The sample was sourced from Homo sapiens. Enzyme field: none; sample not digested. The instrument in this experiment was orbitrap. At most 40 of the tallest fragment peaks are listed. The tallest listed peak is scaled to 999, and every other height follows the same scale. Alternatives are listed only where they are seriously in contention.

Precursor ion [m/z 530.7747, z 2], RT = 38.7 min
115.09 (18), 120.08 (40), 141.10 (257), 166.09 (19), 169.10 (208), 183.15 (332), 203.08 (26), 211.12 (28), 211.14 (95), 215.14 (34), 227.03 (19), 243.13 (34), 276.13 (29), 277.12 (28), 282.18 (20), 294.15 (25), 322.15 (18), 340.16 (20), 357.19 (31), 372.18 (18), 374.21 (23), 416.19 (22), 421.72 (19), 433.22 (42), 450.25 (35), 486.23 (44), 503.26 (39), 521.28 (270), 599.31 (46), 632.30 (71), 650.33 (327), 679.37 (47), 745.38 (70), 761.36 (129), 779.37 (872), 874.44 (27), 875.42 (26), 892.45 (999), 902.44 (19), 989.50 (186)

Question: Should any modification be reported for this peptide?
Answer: The answer is no.

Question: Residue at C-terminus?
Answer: Phenylalanine, F.

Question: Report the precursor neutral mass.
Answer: With 1.00728 as the proton mass, (m/z − 1.00728) × 2 = 1059.535 Da.

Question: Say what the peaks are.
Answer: 892.45: y7, 779.37: y6, 183.15: int. PL-CO, 650.33: y5, 521.28: y4, 141.10: a2, 169.10: b2, 989.50: y8, 761.36: y6-H2O, 211.14: int. PL, 486.23: int. EEAR, 433.22: y3-NH3, 120.08: imm(F), 450.25: y3, 215.14: int. LE-CO, 243.13: int. LE, 357.19: int. EAR, 276.13: y2-H2O, 277.12: y2-NH3, 874.44: y7-H2O, 875.42: y7-NH3, 294.15: y2, 282.18: b3, 166.09: y1, 372.18: int. LEE

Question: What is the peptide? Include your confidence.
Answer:
- APLEEARQF (near certain)